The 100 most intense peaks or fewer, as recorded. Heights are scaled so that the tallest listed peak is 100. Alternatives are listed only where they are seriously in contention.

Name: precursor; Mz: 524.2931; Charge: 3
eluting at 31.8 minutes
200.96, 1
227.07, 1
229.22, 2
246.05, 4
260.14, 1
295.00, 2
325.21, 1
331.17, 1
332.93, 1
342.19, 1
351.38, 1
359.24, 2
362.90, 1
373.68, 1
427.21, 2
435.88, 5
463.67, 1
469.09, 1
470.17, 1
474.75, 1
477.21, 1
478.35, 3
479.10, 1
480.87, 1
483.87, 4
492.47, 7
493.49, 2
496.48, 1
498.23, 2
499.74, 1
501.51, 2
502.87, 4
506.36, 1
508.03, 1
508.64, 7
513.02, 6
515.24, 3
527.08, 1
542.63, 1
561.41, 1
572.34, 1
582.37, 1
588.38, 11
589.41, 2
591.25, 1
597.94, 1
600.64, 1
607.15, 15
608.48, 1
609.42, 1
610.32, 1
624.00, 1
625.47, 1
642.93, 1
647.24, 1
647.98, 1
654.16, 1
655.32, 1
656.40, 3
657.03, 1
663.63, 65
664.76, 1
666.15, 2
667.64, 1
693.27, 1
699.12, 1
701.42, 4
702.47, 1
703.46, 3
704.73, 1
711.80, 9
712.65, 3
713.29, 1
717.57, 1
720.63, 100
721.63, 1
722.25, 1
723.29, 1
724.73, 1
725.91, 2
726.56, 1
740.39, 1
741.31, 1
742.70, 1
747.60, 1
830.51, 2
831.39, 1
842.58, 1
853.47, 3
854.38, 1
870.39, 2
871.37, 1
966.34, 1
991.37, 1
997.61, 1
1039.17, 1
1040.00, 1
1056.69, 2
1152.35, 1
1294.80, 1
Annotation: 720.63 [y12++]; 663.63 [y11++]; 607.15 [y10++]; 588.38 [y5+]; 711.80 [y12-NH3++ or y12-H2O++]; 492.47 [b8++]; 435.88 [b7++]; 246.05 [b2+]; 701.42 [y6+]; 515.24 [b4+]; 656.40 [b11++]; 1056.69 [y9+]; 501.51 [y4+]; 589.41 [y5+ isotope]; 702.47 [y6+ isotope]
Putative peptide: MNLRPEEISQIIK (99%)
Modifications: none
Elemental formula: C68H119N19O21S
Mass error: +1.7 ppm
Intensity explained: 69%
Backbone bonds with an ion: 8 of 12
Source protein: ATP synthase subunit alpha (atpA_2, A0A1F2PFK5)
Residues: 1-13
Residues the ladder does not order: P5-E7, Q10-I11, I12-K13

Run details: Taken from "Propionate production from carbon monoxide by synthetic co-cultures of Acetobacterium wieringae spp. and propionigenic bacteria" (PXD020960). The study's record names Acetobacterium wieringae and Anaerotignum neopropionicum DSM 3847. The sample: strain: Acetobacterium wieringae strain JM + Anaerotignum neopropionicum DSM 3847; material: cell pellet; treatment: carbon monoxide with 20 mM acetate; medium: basal medium with 1 mM formate, 0.1 g/L yeast extract, 20 mM acetate, CO/N2/CO2 (50:30:20) headspace; time: day 4; extract: SDS lysate, in-gel trypsin digest; fraction: gel slice 2. Proteolysis: trypsin. Tandem mass spectra were obtained on LTQ Orbitrap by means of CID fragmentation. Low-resolution MS/MS; allow 0.5 m/z on fragment masses.